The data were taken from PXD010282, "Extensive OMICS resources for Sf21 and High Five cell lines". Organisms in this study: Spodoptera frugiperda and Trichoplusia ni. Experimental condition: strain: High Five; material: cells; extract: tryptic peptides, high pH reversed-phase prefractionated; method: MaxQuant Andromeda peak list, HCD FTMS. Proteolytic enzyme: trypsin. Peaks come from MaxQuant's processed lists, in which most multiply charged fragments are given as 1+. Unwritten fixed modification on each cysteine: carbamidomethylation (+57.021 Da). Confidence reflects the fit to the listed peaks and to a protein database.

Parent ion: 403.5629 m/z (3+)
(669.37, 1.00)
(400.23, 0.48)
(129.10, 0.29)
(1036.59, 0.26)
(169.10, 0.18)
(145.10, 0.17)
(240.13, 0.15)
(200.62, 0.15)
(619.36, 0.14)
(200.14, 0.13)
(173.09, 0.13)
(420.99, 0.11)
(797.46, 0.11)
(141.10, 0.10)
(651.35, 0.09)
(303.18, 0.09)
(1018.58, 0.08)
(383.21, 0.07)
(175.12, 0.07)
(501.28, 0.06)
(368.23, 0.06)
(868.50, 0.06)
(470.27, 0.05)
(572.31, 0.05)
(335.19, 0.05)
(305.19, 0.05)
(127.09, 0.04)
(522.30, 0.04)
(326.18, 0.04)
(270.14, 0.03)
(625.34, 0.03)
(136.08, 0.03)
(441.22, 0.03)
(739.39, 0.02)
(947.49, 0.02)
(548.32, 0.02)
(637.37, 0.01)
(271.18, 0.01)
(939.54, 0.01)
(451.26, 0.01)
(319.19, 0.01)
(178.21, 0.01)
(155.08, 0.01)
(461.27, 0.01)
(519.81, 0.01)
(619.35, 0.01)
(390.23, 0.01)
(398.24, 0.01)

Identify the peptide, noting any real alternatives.
ATPAAKPATPGAR (99%)

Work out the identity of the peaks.
int(PA-CO) 141.10
a(2) 145.10
b(2)-H2O 155.08
int(PA) 169.10
b(2) 173.09
y(1) 175.12
int(AK) 200.14
y(4)^2 200.62
int(PAA) 240.13
b(3) 270.14
int(AAK) 271.18
y(3) 303.18
b(7)^2 319.19
y(7)-H2O^2 326.18
y(7)^2 335.19
int(PAAK) 368.23
y(4)-NH3 383.21
y(8)-H2O^2 390.23
y(4) 400.23
y(10)-H2O^2 461.27
y(10)^2 470.27
y(5) 501.28
b(6)-H2O 522.30
y(6) 572.31
b(7)-H2O 619.36
b(7) 637.37
y(7)-H2O 651.35
y(7) 669.37
y(8) 797.46
y(9) 868.50
y(10) 939.54
y(11)-H2O 1018.58
y(11) 1036.59

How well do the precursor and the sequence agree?
The expected m/z is 403.5630, making the error -0.4 ppm.

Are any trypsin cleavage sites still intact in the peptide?
Count: 0.

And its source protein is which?
Microtubule-associated protein 1A-like (LOC113508695, A0A7E5X2Y6, Trichoplusia ni), residues 1559 to 1571.